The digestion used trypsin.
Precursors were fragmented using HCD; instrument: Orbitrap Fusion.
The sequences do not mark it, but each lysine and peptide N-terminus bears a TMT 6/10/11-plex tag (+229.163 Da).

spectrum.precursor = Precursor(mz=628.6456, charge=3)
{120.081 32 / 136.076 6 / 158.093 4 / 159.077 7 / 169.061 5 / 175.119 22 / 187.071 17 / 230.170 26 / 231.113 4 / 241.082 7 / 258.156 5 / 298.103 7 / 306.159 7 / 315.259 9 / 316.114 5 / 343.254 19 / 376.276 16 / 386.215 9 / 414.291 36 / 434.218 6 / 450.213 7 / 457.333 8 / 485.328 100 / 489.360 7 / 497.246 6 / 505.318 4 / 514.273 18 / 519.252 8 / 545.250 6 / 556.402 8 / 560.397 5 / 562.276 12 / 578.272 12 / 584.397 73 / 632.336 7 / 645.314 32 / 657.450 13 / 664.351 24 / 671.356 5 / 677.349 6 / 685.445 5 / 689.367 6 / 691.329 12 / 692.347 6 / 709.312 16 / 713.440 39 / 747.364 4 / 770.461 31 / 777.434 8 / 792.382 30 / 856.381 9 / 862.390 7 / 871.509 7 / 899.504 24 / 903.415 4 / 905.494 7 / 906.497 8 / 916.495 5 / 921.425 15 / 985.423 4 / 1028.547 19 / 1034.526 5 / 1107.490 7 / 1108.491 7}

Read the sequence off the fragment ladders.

Precursor neutral mass is 1882.915 Da (m/z 628.6456, charge state 3+).

The y series goes from the C-terminus, and its starting value is water plus a proton (19.018):
y1 175.119: +156.101 = R
y2 306.159: +131.040 = M
y3 434.218: +128.059 = Q
y4 562.276: +128.058 = Q
y5 709.312: +147.036 = M(+15.99)
y6 856.381: +147.069 = F
y7 985.423: +129.042 = E
Beyond the last y ion, up to the whole peptide (MH+): 898.50 = a stretch that the mass alone does not identify

Here is the b series, read from the N-terminus and starting from a proton (1.007):
b1 343.254: +342.247 = L/I with the terminal +229.16
b2 414.291: +71.037 = A
b3 485.328: +71.037 = A
b4 584.397: +99.069 = V
b5 713.440: +129.043 = E
b6 770.461: +57.021 = G
b7 899.504: +129.043 = E
b8 1028.547: +129.043 = E

Calculated mass 1882.912 Da; matched peptide IAAVEGEEFM[Oxidation]QQMR. The masses do not tell L from I, so that choice is not read from the ladders.

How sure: 98%
Peaks accounted for: 120.081 -> imm F; 158.093 -> y1-NH3; 159.077 -> internal EG-CO; 169.061 -> internal EG-H2O; 175.119 -> y1; 187.071 -> internal EG; 230.170 -> whole tag; 298.103 -> internal EGE-H2O; 306.159 -> y2; 315.259 -> a1; 316.114 -> internal EGE; 343.254 -> b1; 414.291 -> b2; 434.218 -> y3; 457.333 -> a3; 485.328 -> b3; 545.250 -> y4-NH3; 556.402 -> a4; 562.276 -> y4; 584.397 -> b4; 645.314 -> y5-CH4SO; 685.445 -> a5; 709.312 -> y5; 713.440 -> b5; 770.461 -> b6; 792.382 -> y6-CH4SO; 856.381 -> y6; 871.509 -> a7; 899.504 -> b7; 921.425 -> y7-CH4SO; 985.423 -> y7; 1028.547 -> b8; 1107.490 -> y9-CH4SO; 1108.491 -> y9-CH4SO+i